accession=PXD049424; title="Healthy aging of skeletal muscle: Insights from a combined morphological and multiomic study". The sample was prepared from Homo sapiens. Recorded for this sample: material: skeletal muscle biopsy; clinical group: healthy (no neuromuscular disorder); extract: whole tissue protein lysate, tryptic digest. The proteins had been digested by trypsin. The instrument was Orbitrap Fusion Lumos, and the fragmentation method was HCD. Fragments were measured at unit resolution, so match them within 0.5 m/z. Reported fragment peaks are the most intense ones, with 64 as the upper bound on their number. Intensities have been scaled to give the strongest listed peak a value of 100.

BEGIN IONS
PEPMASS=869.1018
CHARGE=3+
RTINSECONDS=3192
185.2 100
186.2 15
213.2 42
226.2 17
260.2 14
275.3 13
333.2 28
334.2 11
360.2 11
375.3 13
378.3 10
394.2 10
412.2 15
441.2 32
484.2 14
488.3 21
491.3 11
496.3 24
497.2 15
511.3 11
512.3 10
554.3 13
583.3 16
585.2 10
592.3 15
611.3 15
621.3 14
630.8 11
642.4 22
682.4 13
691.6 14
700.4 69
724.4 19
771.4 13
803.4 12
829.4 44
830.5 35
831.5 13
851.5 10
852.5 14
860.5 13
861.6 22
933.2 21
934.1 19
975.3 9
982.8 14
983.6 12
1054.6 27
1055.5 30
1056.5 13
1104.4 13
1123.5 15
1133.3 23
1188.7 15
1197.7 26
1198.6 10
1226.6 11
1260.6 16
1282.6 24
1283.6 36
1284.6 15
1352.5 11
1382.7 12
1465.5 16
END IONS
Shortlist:
1) LVEGGSVVFGC(triox)QVGGNPKPHVYWK - leaning, 80%
Observed mass: 2604.284 Da
Assignments: 333.2 is y2+ | 496.3 is y3+ | 829.4 is y6+ | 1054.6 is y8+ | 1282.6 is y11+ | 691.6 is y12++ | 554.3 is y14+++ | 933.2 is y16++ | 982.8 is y17++ | 1104.4 is y20++ | 213.2 is b2+ | 642.4 is b7+ | 1055.5 is b21++ | 1123.5 is y21-H2O++ | 185.2 is a2+ | 860.5 is a9+